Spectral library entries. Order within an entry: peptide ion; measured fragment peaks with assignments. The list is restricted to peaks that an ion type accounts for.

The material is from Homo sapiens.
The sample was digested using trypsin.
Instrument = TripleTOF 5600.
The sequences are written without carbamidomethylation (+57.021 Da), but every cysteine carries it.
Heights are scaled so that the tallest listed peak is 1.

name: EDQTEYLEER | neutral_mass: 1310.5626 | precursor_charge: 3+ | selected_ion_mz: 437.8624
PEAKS
84.044 : 0.05 <E-18 immonium>
86.096 : 0.14 <L/I immonium>
101.073 : 0.03 <Q immonium>
102.055 : 0.07 <a1>
136.076 : 0.32 <Y immonium>
175.119 : 0.10 <y1>
213.088 : 0.05 <internal-TE-18>
215.139 : 0.02 <internal-LE-28>
227.067 : 0.07 <b2-18>
231.097 : 0.07 <internal-TE>
243.133 : 0.03 <internal-LE>
244.096 : 0.05 <internal-DQ>
273.649 : 0.05 <y4(2+)>
286.153 : 0.02 <y2-18>
287.134 : 0.04 <y2-17>
293.115 : 0.04 <internal-EY>
304.164 : 0.34 <y2>
345.139 : 0.02 <a3>
355.128 : 0.13 <b3-18>
355.181 : 0.03 <y5(2+)>
373.138 : 0.08 <b3>
394.164 : 0.03 <internal-TEY>
415.197 : 0.13 <y3-18>
416.180 : 0.03 <y3-17>
433.208 : 1.00 <y3>
456.180 : 0.15 <b4-18>
474.184 : 0.11 <b4>
546.292 : 0.59 <y4>
585.216 : 0.13 <b5-18>
709.357 : 0.42 <y5>
748.282 : 0.09 <b6-18>
766.293 : 0.11 <b6>
Chance of being right: 0.99

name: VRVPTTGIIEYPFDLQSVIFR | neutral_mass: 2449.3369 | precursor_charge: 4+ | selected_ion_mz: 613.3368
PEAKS
86.096 : 0.36 <L/I immonium>
120.077 : 0.21 <b2-17(2+)>
136.077 : 0.21 <Y immonium>
435.266 : 0.31 <y3>
534.337 : 0.32 <y4>
621.378 : 0.79 <y5>
711.410 : 0.88 <b7>
749.443 : 0.41 <y6>
824.504 : 1.00 <b8>
862.516 : 0.39 <y7>
937.580 : 0.21 <b9>
950.486 : 0.10 <b17-17(2+)>
977.554 : 0.31 <y8>
1066.633 : 0.66 <b10>
1229.684 : 0.51 <b11>
Chance of being right: 0.99

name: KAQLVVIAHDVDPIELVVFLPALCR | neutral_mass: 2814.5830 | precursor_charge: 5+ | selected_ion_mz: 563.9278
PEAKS
86.099 : 0.27 <L/I immonium>
120.085 : 0.12 <F immonium>
308.670 : 0.23 <y5(2+)>
335.151 : 0.07 <y2>
346.218 : 0.07 <internal-VVF>
441.274 : 0.06 <internal-ELVV>
448.240 : 0.19 <y3>
519.284 : 0.26 <y4>
538.326 : 0.09 <b10(2+)>
599.294 : 0.14 <y5-17>
616.342 : 1.00 <y5>
636.361 : 0.07 <b12-18(2+)>
639.427 : 0.07 <b6>
645.371 : 0.49 <b12(2+)>
693.907 : 0.34 <b13(2+)>
729.413 : 0.16 <y6>
750.450 : 0.20 <b14(2+)>
814.963 : 0.23 <b15(2+)>
871.497 : 0.16 <b16(2+)>
876.493 : 0.22 <y7>
921.042 : 0.08 <b17(2+)>
970.587 : 0.10 <b18(2+)>
975.572 : 0.22 <y8>
1174.707 : 0.13 <b11>
1289.734 : 0.11 <b12>
Chance of being right: 0.99